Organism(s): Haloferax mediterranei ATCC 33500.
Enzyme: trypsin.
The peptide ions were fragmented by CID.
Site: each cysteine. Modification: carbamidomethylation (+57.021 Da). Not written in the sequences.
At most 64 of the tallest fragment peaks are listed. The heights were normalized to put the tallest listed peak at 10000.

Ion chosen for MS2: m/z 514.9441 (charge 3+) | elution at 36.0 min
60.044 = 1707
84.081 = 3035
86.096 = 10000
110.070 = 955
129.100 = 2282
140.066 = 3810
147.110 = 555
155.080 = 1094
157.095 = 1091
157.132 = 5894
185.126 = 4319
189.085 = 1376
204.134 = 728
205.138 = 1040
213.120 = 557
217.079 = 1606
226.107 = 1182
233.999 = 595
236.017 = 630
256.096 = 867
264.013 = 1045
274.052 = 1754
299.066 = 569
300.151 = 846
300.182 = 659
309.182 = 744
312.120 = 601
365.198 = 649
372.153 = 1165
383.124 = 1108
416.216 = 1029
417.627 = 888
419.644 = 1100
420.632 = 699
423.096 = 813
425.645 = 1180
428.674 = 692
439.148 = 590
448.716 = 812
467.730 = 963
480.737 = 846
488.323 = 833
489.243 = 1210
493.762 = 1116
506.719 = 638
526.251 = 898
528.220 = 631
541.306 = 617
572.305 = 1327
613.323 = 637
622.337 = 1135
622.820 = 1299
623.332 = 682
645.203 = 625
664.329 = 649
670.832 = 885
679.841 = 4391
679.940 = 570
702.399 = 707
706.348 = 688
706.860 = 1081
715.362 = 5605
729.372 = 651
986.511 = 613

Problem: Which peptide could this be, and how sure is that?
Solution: LADTGVEKPADLEGK
P(correct): 90%

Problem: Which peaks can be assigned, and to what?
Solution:
- Imm-K-NH3, 84.081
- Imm-L/I, 86.096
- y_1, 147.110
- internal-GV, 157.095
- a_2, 157.132
- b_2, 185.126
- y_2, 204.134
- b_3, 300.151
- y_7++, 365.198
- y_9++, 493.762
- internal-PADLE, 526.251
- y_12-H2O++, 613.323
- y_12++, 622.337
- y_13-H2O++, 670.832
- y_13++, 679.841
- y_14-H2O++, 706.348
- y_14-NH3++, 706.860
- y_14++, 715.362
- y_7, 729.372
- y_9, 986.511

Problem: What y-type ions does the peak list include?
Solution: y1, y2, y7, y9, y12, y13 and y14.

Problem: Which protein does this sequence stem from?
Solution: C4-dicarboxylate ABC transporter substrate-binding protein (imp, I3R8S8), residues 154 to 168.

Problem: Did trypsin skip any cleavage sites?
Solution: No missed sites.